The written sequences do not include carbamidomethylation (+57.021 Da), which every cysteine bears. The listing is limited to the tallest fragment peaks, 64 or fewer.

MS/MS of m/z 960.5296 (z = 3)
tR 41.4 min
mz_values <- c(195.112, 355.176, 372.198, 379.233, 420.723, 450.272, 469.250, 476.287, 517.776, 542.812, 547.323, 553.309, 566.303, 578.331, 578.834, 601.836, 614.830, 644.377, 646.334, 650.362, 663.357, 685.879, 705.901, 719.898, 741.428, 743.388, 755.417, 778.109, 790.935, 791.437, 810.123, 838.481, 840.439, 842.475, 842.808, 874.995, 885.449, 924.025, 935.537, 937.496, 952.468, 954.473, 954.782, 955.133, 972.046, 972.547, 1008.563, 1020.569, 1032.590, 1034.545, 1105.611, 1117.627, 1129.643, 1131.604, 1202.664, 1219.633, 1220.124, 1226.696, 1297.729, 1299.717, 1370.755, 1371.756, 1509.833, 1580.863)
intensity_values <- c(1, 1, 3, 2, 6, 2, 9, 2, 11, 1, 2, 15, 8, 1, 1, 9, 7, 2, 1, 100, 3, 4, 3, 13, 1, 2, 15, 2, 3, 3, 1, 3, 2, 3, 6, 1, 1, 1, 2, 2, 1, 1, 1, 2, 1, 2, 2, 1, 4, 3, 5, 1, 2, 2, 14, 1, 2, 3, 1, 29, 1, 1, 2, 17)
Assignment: PWAPPPPPPPPPPLAAPPPPGASAKGPPAR (confidence 75%)
Precursor neutral mass: 2878.567 Da
Explained peaks:
int(PP)	195.112
b3	355.176
int(PPLA)	379.233
int(PPLAA)	450.272
int(PPPLA)	476.287
int(PPPLAA)	547.323
y12^2+	553.309
y13^2+	601.836
b6	646.334
y14^2+	650.362
y15^2+	685.879
b7	743.388
b8	840.439
y27^3+	842.475
y27^3+ M+1	842.808
y19^2+	874.995
b9	937.496
y21^2+	972.046
y21^2+ M+1	972.547
y11	1008.563
y22^2+	1020.569
b10	1034.545
y12	1105.611
y24^2+	1117.627
b11	1131.604
y13	1202.664
y14	1299.717
y15	1370.755
y15 M+1	1371.756
b15	1509.833
b16	1580.863

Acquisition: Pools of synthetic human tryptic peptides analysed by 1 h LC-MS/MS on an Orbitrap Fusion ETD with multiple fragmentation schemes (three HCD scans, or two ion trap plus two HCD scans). Recorded for this sample: run type: standard. Fragmentation was carried out by HCD. No biological sample was used; the peptides were synthesised.